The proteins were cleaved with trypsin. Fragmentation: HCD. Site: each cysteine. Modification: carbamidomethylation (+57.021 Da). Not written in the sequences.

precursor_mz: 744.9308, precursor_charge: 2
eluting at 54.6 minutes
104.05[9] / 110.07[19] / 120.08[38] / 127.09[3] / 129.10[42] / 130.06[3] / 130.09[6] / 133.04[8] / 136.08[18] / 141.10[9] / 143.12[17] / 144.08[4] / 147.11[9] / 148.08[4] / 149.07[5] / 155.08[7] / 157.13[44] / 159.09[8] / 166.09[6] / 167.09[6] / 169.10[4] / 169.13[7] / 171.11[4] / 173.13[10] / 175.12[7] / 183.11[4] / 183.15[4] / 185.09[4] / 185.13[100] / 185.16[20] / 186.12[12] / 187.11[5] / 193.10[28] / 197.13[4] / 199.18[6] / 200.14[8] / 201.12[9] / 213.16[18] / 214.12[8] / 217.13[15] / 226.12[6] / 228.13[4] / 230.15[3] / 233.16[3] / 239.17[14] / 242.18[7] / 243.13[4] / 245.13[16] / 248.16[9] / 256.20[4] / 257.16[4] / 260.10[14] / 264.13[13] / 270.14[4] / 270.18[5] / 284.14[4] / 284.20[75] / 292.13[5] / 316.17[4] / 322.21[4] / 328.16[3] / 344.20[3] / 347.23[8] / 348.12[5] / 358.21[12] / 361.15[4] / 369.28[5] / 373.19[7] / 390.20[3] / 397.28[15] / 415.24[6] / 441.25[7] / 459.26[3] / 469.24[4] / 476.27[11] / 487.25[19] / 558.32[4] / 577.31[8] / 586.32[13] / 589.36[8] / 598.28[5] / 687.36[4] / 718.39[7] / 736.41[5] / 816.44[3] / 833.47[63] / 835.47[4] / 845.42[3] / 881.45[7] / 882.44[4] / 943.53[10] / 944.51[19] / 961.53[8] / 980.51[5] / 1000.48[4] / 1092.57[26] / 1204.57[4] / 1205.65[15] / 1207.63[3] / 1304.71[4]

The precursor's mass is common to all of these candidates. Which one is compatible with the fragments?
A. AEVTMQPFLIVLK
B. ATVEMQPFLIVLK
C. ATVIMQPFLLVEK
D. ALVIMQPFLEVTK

D, ALVIMQPFLEVTK.

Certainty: 99%
Peak assignments: 104.05 imm(M), 120.08 imm(F), 129.10 y(1)-H2O, 130.09 y(1)-NH3, 147.11 y(1), 157.13 a(2), 173.13 int. VT-CO, 183.11 int. VT-H2O, 185.13 b(2), 185.16 int. LV-CO, 201.12 int. VT, 213.16 int. LV, 217.13 int. IM-CO, 226.12 int. QP, 230.15 y(2)-H2O, 243.13 int. LE, 245.13 int. IM, 248.16 y(2), 256.20 a(3), 260.10 int. MQ, 284.20 b(3), 344.20 int. VIM, 347.23 y(3), 358.21 int. PFL, 369.28 a(4), 373.19 int. IMQ, 390.20 int. FLE, 397.28 b(4), 476.27 y(4), 487.25 int. PFLE, 586.32 int. PFLEV, 589.36 y(5), 687.36 int. PFLEVT, 736.41 y(6), 816.44 y(7)-NH3, 833.47 y(7), 944.51 y(8)-NH3, 961.53 y(8), 1092.57 y(9), 1205.65 y(10)